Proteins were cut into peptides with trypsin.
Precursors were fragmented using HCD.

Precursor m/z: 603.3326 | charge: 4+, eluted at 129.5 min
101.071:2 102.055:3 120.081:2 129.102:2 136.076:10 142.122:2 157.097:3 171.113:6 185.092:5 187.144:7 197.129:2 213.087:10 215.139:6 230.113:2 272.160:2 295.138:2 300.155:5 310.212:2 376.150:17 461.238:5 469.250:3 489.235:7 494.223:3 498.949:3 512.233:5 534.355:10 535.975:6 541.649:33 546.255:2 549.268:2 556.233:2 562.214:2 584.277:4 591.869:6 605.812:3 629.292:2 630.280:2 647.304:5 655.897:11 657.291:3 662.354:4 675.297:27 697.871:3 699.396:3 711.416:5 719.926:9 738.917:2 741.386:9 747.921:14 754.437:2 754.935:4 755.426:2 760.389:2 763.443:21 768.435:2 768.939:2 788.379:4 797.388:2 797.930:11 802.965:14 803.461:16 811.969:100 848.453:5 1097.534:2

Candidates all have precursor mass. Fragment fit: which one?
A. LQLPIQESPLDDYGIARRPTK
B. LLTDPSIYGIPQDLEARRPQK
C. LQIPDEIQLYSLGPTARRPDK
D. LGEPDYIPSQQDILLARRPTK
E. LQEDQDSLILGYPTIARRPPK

Candidate D: LGEPDYIPSQQDILLARRPTK. Matches (b and y ions) = 0 for A, 0 for B, 0 for C, 12 for D and 1 for E.

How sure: 99%
Ion assignments: y(9) 2+ at 534.355, y(10) 2+ at 591.869, y(11) 2+ at 655.897, y(12) 2+ at 719.926, y(13) 2+ at 763.443, y(14) 2+ at 811.969, y(14) 3+ at 541.649, b(2) at 171.113, b(3) at 300.155, b(5) at 512.233, b(6) at 675.297, b(7) at 788.379, y(1)-H2O at 129.102, y(13)-H2O 2+ at 754.437, y(13)-NH3 2+ at 754.935, y(14)-H2O 2+ at 802.965, y(14)-NH3 2+ at 803.461, b(5)-H2O at 494.223, b(6)-H2O at 657.291, a(3) at 272.160, a(6) at 647.304, a(7) at 760.389, int(PS-CO) at 157.097, int(PS) at 185.092, int(PD) at 213.087, int(PDY) at 376.150, int(YIPS) at 461.238, int(PDYI) at 489.235, int(PSQQD) at 556.233, immonium Q at 101.071, immonium E at 102.055, immonium Y at 136.076